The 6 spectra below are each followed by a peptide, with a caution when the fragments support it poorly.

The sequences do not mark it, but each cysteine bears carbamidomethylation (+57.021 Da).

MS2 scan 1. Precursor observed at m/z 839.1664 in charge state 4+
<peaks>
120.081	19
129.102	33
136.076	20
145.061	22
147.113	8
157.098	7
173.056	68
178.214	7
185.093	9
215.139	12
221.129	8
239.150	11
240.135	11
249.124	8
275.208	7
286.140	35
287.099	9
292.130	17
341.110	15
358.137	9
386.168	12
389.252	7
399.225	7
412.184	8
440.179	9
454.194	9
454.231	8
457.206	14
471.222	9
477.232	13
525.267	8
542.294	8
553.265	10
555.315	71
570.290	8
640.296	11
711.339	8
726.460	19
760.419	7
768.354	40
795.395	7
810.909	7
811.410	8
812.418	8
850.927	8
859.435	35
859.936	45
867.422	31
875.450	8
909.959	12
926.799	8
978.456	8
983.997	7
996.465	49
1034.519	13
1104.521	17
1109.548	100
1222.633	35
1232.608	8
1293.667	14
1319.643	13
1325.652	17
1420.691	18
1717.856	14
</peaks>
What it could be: unassigned
Neutral mass: 3352.636 Da

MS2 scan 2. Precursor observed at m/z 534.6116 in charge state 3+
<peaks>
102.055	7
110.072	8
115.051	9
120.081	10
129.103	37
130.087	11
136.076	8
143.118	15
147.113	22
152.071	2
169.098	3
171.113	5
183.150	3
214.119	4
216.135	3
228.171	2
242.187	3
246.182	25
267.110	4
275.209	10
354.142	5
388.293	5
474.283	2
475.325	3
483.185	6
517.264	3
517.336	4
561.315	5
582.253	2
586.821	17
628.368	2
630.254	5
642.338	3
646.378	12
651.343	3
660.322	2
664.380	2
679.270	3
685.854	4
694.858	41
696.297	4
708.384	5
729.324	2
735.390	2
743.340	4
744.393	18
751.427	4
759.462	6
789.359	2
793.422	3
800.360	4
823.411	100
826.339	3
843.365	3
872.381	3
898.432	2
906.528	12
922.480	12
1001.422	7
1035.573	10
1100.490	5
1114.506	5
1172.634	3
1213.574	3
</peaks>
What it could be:
#1 (ac)-AVSEHEFIEEIKK via the M+1 peak, firm
Chemical formula: C72H113N17O24 | Neutral mass: 1600.813 Da (M+1 peak)
What each peak is:
m/z 102.055: immonium E
m/z 110.072: immonium H
m/z 120.081: immonium F
m/z 129.103: y1-18
m/z 130.087: y1-17
m/z 147.113: y1
m/z 275.209: y2
m/z 354.142: internal SEH
m/z 388.293: y3
m/z 483.185: internal SEHE
m/z 517.336: y4
m/z 586.821: y9^2
m/z 628.368: y5-18
m/z 642.338: y10-18^2
m/z 646.378: y5
m/z 651.343: y10^2
m/z 685.854: y11-18^2
m/z 694.858: y11^2
m/z 735.390: y12-18^2
m/z 744.393: y12^2
m/z 759.462: y6
m/z 906.528: y7
m/z 1035.573: y8
m/z 1172.634: y9

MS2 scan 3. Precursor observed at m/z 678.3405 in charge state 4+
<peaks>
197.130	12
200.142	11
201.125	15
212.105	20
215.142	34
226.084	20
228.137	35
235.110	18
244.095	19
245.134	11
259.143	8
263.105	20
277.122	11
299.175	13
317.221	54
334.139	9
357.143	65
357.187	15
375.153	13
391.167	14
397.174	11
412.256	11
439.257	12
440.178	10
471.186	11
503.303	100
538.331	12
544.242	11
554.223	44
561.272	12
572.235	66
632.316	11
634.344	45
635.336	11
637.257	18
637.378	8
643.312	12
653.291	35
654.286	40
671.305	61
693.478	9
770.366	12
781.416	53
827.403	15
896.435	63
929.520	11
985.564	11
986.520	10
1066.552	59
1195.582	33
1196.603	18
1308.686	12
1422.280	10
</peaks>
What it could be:
#1 NPSGDTVVGFENLAIEGLDFMWGLK via the M+1 peak, tentative
#2 NPSGDTVVGFEN(deam)LAIEGLDFMWGLK, speculative
Neutral mass: 2709.333 Da (M+1 peak)
What each peak is (top candidate):
m/z 200.142: internal NL-28
m/z 201.125: internal TV
m/z 212.105: b2
m/z 226.084: internal EN-18
m/z 228.137: internal NL
m/z 235.110: internal DF-28
m/z 244.095: internal EN
m/z 263.105: internal DF
m/z 277.122: internal FE
m/z 299.175: internal NLA
m/z 317.221: y3
m/z 334.139: internal GFE
m/z 357.143: internal PSGD
m/z 375.153: internal MWG
m/z 391.167: internal FEN
m/z 412.256: internal NLAI
m/z 471.186: b5
m/z 503.303: y4
m/z 544.242: a6
m/z 554.223: b6-18
m/z 572.235: b6
m/z 634.344: y5
m/z 643.312: a7
m/z 653.291: b7-18
m/z 654.286: b7-17
m/z 671.305: b7
m/z 770.366: b8
m/z 781.416: y6
m/z 827.403: b9
m/z 896.435: y7
m/z 1066.552: y9
m/z 1195.582: y10
m/z 1196.603: y10 13C
m/z 1308.686: y11

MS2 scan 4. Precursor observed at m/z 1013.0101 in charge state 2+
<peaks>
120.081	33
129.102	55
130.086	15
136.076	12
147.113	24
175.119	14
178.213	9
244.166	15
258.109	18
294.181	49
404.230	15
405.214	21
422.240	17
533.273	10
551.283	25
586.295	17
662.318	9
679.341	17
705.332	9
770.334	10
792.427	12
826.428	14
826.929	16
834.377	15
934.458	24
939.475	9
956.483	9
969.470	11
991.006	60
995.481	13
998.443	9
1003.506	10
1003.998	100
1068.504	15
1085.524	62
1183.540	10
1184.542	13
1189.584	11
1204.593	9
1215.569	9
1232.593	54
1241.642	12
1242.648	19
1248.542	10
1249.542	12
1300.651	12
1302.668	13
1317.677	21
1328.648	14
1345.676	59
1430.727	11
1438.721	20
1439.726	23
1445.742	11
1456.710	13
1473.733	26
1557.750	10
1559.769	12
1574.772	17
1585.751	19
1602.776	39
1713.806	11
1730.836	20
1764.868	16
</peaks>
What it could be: unknown
Neutral mass: 2024.006 Da

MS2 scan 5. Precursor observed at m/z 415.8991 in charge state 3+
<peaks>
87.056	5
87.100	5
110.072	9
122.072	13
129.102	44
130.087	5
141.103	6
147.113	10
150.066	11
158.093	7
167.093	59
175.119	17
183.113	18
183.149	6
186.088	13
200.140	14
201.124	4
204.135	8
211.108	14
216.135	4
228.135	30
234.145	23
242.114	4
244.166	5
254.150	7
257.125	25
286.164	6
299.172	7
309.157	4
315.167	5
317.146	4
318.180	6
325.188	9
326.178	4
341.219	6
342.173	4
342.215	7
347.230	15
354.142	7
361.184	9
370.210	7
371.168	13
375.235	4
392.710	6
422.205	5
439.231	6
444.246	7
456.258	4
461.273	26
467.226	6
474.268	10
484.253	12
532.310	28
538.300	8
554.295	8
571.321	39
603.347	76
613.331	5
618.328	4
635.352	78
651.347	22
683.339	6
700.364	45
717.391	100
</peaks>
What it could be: unassigned
Neutral mass: 1244.675 Da

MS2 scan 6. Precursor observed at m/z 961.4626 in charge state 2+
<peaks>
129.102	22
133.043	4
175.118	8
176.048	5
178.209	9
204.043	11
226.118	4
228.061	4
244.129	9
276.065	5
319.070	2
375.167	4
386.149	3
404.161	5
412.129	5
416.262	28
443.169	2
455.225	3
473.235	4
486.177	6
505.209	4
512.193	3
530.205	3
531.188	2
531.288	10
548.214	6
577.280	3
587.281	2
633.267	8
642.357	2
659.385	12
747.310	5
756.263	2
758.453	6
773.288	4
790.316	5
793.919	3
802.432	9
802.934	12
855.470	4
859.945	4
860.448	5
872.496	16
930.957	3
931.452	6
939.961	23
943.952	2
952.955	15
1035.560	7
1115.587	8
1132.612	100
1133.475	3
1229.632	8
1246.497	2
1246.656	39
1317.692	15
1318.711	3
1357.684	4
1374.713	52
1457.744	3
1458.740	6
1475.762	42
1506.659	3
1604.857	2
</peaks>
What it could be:
#1 (ac)-CDKTGANPYNVKDQLR via the M+1 peak, good
Chemical formula: C80H129N25O28S | Neutral mass: 1920.911 Da (M+1 peak)
What each peak is:
m/z 133.043: immonium C(cam)
m/z 175.118: y1
m/z 244.129: internal DK
m/z 375.167: internal NPY
m/z 416.262: y3
m/z 531.288: y4
m/z 642.357: y5-17
m/z 659.385: y5
m/z 758.453: y6
m/z 793.919: y14-17^2
m/z 802.432: y14^2
m/z 802.934: y14^2 13C
m/z 855.470: y7-17
m/z 859.945: y15^2
m/z 860.448: y15^2 13C
m/z 872.496: y7
m/z 1035.560: y8
m/z 1115.587: y9-17
m/z 1132.612: y9
m/z 1229.632: y10-17
m/z 1246.656: y10
m/z 1317.692: y11
m/z 1318.711: y11 13C
m/z 1357.684: y12-17
m/z 1374.713: y12
m/z 1457.744: y13-18
m/z 1458.740: y13-17
m/z 1475.762: y13

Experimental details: Organism of origin: Borreliella burgdorferi.